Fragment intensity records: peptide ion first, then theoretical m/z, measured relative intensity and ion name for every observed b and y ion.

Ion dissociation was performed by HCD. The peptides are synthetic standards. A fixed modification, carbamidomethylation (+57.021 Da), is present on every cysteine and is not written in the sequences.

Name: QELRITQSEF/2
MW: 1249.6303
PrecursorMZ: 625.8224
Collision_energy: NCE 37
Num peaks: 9
166.086 100 y1+
258.108 11 b2+
527.294 14 b4+
741.425 14 b6+
869.484 18 b7+
880.452 6 y7+
956.516 12 b8+
993.536 16 y8+
1085.559 13 b9+

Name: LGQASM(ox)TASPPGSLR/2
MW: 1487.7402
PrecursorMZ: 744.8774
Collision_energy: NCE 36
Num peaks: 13
171.113 11 b2+
175.119 15 y1+
288.203 7 y2+
299.171 31 b3+
370.208 8 b4+
529.309 16 y5+
626.362 100 y6+
713.394 51 y7+
784.431 44 y8+
885.479 61 y9+
1032.514 9 y10+
1119.546 14 y11+
1190.583 8 y12+

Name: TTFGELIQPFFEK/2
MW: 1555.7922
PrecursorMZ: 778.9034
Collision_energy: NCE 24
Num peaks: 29
147.113 5 y1+
203.103 26 b2+
276.155 11 y2+
350.171 3 b3+
398.205 1 y6++
407.193 6 b4+
423.224 12 y3+
454.747 1 y7++
511.289 1 y8++
536.235 15 b5+
570.292 3 y4+
575.811 2 y9++
649.319 21 b6+
667.345 100 y5+
677.856 34 y11++
728.380 3 y12++
762.403 16 b7+
795.404 52 y6+
890.462 12 b8+
908.488 65 y7+
987.515 1 b9+
1021.572 44 y8+
1134.583 2 b10+
1150.614 14 y9+
1207.636 47 y10+
1281.651 2 b11+
1354.704 31 y11+
1410.694 1 b12+
1455.752 1 y12+

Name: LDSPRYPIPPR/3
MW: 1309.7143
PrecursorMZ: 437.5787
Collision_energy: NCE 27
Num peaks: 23
175.119 9 y1+
185.116 4 y3++
229.118 15 b2+
272.172 3 y2+
285.156 1 b5++
290.184 1 y5++
316.150 2 b3+
366.687 3 b6++
369.224 46 y3+
413.203 1 b4+
415.214 6 b7++
449.767 1 y7++
471.756 1 b8++
482.309 1 y4+
498.293 20 y8++
541.809 100 y9++
569.304 2 b5+
579.361 4 y5+
599.322 86 y10++
732.367 12 b6+
742.425 1 y6+
829.420 2 b7+
942.504 1 b8+

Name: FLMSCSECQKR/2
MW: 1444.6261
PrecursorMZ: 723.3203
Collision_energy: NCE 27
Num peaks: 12
175.119 19 y1+
261.160 65 b2+
392.200 11 b3+
479.232 11 b4+
527.724 47 y8++
593.244 100 y9++
649.786 34 y10++
720.346 14 y5+
807.378 18 y6+
967.408 27 y7+
1054.440 57 y8+
1185.481 66 y9+

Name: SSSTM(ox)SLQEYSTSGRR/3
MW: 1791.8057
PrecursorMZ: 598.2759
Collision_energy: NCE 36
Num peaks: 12
175.071 21 b2+
175.119 31 y1+
413.712 12 y7++
478.233 14 y8++
542.263 28 y9++
598.805 41 y10++
642.321 100 y11++
715.838 33 y12++
766.362 14 y13++
809.878 16 y14++
826.417 3 y7+
853.394 4 y15++

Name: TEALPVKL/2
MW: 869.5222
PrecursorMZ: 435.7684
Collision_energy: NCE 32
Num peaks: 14
132.102 5 y1+
228.663 6 y4++
231.098 86 b2+
260.197 81 y2+
285.205 1 y5++
302.135 56 b3+
359.265 7 y3+
415.219 3 b4+
456.318 100 y4+
512.271 2 b5+
569.402 14 y5+
640.439 28 y6+
739.435 1 b7+
769.482 6 y7+

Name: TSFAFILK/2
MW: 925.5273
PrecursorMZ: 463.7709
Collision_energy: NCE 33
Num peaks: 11
147.113 35 y1+
189.087 56 b2+
260.197 46 y2+
336.155 5 b3+
369.731 7 y6++
373.281 25 y3+
407.193 4 b4+
520.349 34 y4+
591.386 69 y5+
738.455 100 y6+
825.487 44 y7+

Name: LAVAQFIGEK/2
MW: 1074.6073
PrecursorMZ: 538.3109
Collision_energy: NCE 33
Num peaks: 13
147.113 38 y1+
185.128 90 b2+
284.197 19 b3+
333.177 27 y3+
446.250 28 y8++
446.261 28 y4+
593.329 34 y5+
630.361 7 b6+
721.388 36 y6+
743.445 10 b7+
792.425 100 y7+
891.493 80 y8+
962.531 35 y9+

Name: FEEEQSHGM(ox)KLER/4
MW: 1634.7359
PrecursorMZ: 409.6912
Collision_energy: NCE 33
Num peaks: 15
175.119 100 y1+
209.126 9 y3++
273.174 9 y4++
277.118 39 b2+
304.162 56 y2+
346.692 12 y5++
375.202 58 y6++
417.246 68 y3+
443.732 57 y7++
487.248 94 y8++
545.341 37 y4+
551.277 35 y9++
615.798 35 y10++
680.320 13 y11++
749.397 39 y6+